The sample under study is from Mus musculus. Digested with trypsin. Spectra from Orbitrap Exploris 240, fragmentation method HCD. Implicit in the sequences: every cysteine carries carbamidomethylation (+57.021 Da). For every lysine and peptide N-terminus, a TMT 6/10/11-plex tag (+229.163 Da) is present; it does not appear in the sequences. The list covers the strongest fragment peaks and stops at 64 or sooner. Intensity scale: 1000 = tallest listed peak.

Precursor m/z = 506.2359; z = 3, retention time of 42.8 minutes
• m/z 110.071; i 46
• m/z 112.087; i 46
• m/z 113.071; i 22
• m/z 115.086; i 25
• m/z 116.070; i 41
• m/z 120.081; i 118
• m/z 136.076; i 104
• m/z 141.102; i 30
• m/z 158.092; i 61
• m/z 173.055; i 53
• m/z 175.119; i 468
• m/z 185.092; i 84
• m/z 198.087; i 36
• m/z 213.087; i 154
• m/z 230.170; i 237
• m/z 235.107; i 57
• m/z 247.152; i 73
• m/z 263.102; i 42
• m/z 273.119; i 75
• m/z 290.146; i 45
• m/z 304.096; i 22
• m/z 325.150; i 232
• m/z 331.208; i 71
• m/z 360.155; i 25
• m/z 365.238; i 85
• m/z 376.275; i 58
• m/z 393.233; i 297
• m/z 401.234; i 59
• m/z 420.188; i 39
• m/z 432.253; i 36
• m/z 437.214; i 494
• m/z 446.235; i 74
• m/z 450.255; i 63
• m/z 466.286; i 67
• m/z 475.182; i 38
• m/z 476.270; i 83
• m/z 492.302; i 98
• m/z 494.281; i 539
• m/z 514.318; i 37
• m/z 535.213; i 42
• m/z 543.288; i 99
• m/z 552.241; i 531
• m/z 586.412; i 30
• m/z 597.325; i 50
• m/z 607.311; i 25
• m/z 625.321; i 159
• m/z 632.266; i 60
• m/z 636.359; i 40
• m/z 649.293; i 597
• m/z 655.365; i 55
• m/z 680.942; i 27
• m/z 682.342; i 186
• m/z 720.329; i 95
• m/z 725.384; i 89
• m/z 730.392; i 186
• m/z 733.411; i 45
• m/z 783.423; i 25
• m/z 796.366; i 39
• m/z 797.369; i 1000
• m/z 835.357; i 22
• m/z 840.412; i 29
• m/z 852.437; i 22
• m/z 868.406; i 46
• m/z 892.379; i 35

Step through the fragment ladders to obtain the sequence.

The neutral mass of the precursor (m/z 506.2359, 3+) is 1515.686 Da.

y series read C-terminus first; origin at water plus a proton (19.018):
y1 175.119: +156.101 = R
y2 290.146: +115.027 = D
y3 437.214: +147.068 = F
y4 552.241: +115.027 = D
y5 649.293: +97.052 = P
y6 720.329: +71.036 = A
y7 835.357: +115.028 = D
y8 892.379: +57.022 = G
Whole peptide (MH+) minus the last y ion: 624.31 = a stretch of undetermined residues

b series, reading in from the N-terminus, initial value a proton (1.007):
b1 393.233: +392.226 = Y with the terminal +229.16
b2 494.281: +101.048 = T
b3 625.321: +131.040 = M
b4 682.342: +57.021 = G
b5 797.369: +115.027 = D
b6 868.406: +71.037 = A

Peptide match YTMGDAPDFDR; calc. mass 1515.687 Da.

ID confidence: secure, 99%
Peak labels:
* 112.087 = imm(R-NH3)
* 120.081 = imm(F)
* 136.076 = imm(Y)
* 158.092 = y1-NH3
* 173.055 = int. GD
* 175.119 = y1
* 185.092 = int. PD-CO
* 213.087 = int. PD
* 230.170 = intact tag
* 235.107 = int. DF-CO
* 263.102 = int. DF
* 273.119 = y2-NH3
* 290.146 = y2
* 304.096 = int. MGD
* 325.150 = y5^2
* 360.155 = int. PDF
* 365.238 = a1
* 393.233 = b1
* 420.188 = y3-NH3
* 437.214 = y3
* 466.286 = a2
* 475.182 = int. PDFD
* 476.270 = b2-H2O
* 494.281 = b2
* 535.213 = y4-NH3
* 552.241 = y4
* 597.325 = a3
* 607.311 = b3-H2O
* 625.321 = b3
* 632.266 = y5-NH3
* 649.293 = y5
* 682.342 = b4
* 720.329 = y6
* 797.369 = b5
* 835.357 = y7
* 840.412 = a6
* 868.406 = b6
* 892.379 = y8